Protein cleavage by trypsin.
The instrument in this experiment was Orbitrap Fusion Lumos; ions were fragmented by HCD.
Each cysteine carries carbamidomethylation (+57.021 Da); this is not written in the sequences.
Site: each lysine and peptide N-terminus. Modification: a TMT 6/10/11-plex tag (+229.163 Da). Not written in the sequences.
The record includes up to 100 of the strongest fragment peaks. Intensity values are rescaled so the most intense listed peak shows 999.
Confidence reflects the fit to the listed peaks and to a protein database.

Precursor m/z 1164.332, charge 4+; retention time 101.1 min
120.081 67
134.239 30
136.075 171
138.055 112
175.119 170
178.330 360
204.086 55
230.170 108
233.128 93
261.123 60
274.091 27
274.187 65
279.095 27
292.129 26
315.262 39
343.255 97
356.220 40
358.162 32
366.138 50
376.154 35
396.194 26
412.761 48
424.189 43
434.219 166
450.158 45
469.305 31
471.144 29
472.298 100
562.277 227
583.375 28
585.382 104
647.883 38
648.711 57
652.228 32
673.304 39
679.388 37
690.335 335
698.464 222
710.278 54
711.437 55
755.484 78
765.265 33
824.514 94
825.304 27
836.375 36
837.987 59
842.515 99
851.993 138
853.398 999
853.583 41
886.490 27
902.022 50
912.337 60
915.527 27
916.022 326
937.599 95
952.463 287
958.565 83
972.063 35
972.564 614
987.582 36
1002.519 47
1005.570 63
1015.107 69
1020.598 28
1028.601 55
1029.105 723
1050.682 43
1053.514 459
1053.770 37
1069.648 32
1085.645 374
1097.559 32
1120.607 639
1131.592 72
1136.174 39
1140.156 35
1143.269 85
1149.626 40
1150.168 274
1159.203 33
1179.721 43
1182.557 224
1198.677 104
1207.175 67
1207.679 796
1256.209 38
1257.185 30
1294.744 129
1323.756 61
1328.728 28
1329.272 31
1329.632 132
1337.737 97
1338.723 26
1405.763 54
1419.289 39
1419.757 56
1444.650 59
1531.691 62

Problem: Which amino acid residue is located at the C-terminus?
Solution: The residue is arginine (R).

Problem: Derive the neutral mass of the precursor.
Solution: Using (m/z − 1.00728) × 4, the mass is 4653.299 Da.

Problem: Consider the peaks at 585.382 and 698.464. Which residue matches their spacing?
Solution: Peak-to-peak difference 113.082; matches leucine or isoleucine (L/I), residue mass 113.084.

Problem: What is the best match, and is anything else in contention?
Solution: IELLGSYDPQKQLIIEDPYYGNDSDFETVYQQCVR
Estimated probability: 99%

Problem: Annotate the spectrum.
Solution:
  175.12 y1 +R
  274.19 y2 +V
  434.22 y3 +C
  562.28 y4 +Q
  690.34 y5 +Q
  853.40 y6 +Y
  952.46 y7 +V
  1053.51 y8 +T
  1182.56 y9 +E
  1329.63 y10 +F
  1444.65 y11 +D
  1531.69 y12 +S
  343.26 b1 +I
  472.30 b2 +E
  585.38 b3 +L
  698.46 b4 +L
  755.48 b5 +G
  842.52 b6 +S
  1120.61 b8 +YD
  851.99 b11²⁺ +PQK
  916.02 b12²⁺ +Q
  972.56 b13²⁺ +L
  1029.11 b14²⁺ +I
  1085.65 b15²⁺ +I
  1150.17 b16²⁺ +E
  1207.68 b17²⁺ +D
  1256.21 b18²⁺ +P
  1337.74 b19²⁺ +Y
  673.30 y5-NH3
  836.38 y6-NH3
  824.51 b6-H2O
  1020.60 b14-NH3²⁺
  1198.68 b17-H2O²⁺
  1328.73 b19-H2O²⁺
  315.26 a1
  233.13 int. PY-CO
  261.12 int. PY
  279.10 int. YD
  292.13 int. YQ
  356.22 int. ELL
  358.16 int. IED
  424.19 int. PYY
  450.16 int. YGND
  469.31 int. LIIE
  583.38 int. PQK
  710.28 int. PYYGND
  711.44 int. PQKQ
  937.60 int. PQKQLI
  120.08 immonium F
  136.08 immonium Y
  230.17 whole tag